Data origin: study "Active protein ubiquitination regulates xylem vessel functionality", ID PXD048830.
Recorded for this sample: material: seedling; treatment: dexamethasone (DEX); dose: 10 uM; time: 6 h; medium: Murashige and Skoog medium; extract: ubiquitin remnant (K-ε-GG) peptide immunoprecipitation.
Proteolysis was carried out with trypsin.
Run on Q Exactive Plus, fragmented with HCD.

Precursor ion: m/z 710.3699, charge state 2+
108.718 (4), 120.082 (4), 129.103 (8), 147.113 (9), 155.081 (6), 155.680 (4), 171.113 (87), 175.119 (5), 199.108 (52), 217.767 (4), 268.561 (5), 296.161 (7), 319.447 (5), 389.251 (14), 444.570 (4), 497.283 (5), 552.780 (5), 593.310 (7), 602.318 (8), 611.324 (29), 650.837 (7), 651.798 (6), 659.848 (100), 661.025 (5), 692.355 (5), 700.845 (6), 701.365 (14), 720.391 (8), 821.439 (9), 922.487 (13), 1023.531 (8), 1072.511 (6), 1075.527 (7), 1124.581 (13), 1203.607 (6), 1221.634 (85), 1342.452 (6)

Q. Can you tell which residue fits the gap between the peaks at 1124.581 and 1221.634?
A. The gap comes to 97.053. The residue that fits is proline (P), residue mass 97.053.

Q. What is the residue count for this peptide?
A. It contains 12 residues.

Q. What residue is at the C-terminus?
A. It is lysine (K).

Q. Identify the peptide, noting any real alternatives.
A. TPPTTTTTTEK(gg)K 0.99

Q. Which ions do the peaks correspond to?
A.
ion	m/z
y1	147.113
y2	389.251
y5	720.391
y6	821.439
y7	922.487
y8	1023.531
y9	1124.581
y10	1221.634
y10++	611.324
y11++	659.848
b2	199.108
b3	296.161
y1-H2O	129.103
y4-NH3	602.318
y11-H2O++	650.837
a2	171.113
p-H2O++	701.365

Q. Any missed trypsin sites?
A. No missed cleavages.

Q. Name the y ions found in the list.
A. y1, y2, y5, y6, y7, y8, y9, y10 and y11.

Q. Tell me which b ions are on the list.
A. b2 and b3.

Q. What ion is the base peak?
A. At m/z 659.848 the ion is y11++, which denotes the last 11 residues (PPTTTTTTEKK), charge 2+.